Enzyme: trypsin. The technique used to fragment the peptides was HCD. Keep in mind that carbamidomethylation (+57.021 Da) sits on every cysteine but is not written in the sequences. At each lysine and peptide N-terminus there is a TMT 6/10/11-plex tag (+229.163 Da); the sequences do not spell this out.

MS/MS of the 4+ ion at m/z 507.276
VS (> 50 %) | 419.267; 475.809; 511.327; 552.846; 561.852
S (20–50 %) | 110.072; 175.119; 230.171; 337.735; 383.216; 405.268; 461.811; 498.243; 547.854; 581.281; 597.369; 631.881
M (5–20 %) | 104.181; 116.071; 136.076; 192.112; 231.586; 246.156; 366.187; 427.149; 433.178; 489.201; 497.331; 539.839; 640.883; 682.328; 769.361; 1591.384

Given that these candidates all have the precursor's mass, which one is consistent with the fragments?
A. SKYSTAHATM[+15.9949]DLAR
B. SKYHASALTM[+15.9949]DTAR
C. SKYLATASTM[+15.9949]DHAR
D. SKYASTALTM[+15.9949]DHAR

Answer: C
Counting the matched b and y ions gives 4 for A, 4 for B, 12 for C and 8 for D.

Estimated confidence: 0.99
What each peak is:
- y1, 175.119
- y2, 246.156
- y3, 383.216
- y3++, 192.112
- y4, 498.243
- b2++, 337.735
- b3++, 419.267
- b4++, 475.809
- b5++, 511.327
- b6++, 561.852
- b7++, 597.369
- b8++, 640.883
- y3-NH3, 366.187
- y5-CH4SO, 581.281
- y6-CH4SO, 682.328
- y7-CH4SO, 769.361
- b6-H2O++, 552.846
- b8-H2O++, 631.881
- immonium H, 110.072
- immonium Y, 136.076
- whole tag, 230.171